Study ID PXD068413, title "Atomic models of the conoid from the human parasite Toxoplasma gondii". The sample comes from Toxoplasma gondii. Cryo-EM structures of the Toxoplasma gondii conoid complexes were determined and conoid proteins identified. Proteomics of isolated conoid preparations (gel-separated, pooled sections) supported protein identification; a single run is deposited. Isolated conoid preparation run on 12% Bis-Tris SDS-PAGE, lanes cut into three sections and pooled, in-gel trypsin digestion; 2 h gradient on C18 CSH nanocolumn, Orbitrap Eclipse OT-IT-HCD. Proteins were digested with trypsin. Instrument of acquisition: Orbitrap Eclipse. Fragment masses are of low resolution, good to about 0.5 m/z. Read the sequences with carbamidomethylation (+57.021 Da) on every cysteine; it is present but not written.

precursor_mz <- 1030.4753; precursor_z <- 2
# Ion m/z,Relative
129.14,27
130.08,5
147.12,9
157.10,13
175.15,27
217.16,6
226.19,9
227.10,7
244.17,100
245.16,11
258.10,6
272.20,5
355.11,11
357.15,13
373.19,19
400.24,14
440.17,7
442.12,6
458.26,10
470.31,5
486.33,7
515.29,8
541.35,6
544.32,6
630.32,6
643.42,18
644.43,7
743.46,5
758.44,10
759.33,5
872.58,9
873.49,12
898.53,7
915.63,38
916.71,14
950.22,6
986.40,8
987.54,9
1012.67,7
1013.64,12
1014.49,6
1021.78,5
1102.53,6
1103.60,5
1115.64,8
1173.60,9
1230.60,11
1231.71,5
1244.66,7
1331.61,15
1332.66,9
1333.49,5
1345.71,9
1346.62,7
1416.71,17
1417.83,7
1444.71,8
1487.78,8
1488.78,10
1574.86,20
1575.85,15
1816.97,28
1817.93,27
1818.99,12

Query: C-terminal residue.
Lysine, symbol K.

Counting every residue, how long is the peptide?
The peptide is 20 residues long.

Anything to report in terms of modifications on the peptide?
No modifications to list.

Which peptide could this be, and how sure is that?
- GVTDISAADDELDDGRADPK | firm

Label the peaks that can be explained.
- a2 or y1-18, 129.14
- y1, 147.12
- b2, 157.10
- y2-18, 226.19
- y2, 244.17
- b3, 258.10
- b4-18, 355.11
- b4, 373.19
- a5, 458.26
- b5, 486.33
- y6, 643.42
- b7, 644.43
- y7, 758.44
- y7 isotope, 759.33
- y8, 873.49
- y10, 1115.64
- y11, 1230.60
- y11 isotope, 1231.71
- y12, 1345.71
- y12 isotope, 1346.62
- y13, 1416.71
- y13 isotope, 1417.83
- y14, 1487.78
- y15, 1574.86
- y15 isotope, 1575.85
- b18, 1816.97
- b18 isotope, 1817.93